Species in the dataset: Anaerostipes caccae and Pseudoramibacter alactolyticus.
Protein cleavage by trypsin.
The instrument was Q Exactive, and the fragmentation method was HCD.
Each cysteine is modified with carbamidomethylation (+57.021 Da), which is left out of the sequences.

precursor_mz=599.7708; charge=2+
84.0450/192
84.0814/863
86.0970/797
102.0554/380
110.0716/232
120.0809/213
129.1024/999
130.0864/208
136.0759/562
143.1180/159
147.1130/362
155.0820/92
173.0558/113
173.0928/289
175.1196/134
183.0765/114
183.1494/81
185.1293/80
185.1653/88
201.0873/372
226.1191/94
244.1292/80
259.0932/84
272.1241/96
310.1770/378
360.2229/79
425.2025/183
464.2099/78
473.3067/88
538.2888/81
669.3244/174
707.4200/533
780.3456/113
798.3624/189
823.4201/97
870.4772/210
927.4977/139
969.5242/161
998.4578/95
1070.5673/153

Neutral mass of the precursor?
1197.527 Da; that is (m/z − 1.00728) times 2.

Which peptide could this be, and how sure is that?
EAAEEMLDYK (0.99)

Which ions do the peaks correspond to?
- 129.1024: y1-18
- 84.0814: immonium K-17
- 86.0970: immonium L/I
- 136.0759: immonium Y
- 102.0554: a1
- 310.1770: y2
- 201.0873: b2
- 147.1130: y1
- 173.0928: a2
- 130.0864: y1-17
- 84.0450: immonium E-18
- 798.3624: y6
- 425.2025: y3
- 669.3244: y5
- 183.0765: b2-18
- 272.1241: b3
- 998.4578: y8
- 259.0932: int(EE)
- 538.2888: y4
- 244.1292: a3
- 464.2099: y7(2+)

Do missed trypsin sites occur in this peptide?
The peptide contains none.

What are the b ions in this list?
b2 and b3.

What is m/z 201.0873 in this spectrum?
The peak at m/z 201.0873 is b2: the first 2 residues (EA), charge 1+.

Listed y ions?
y1, y2, y3, y4, y5, y6, y7 and y8.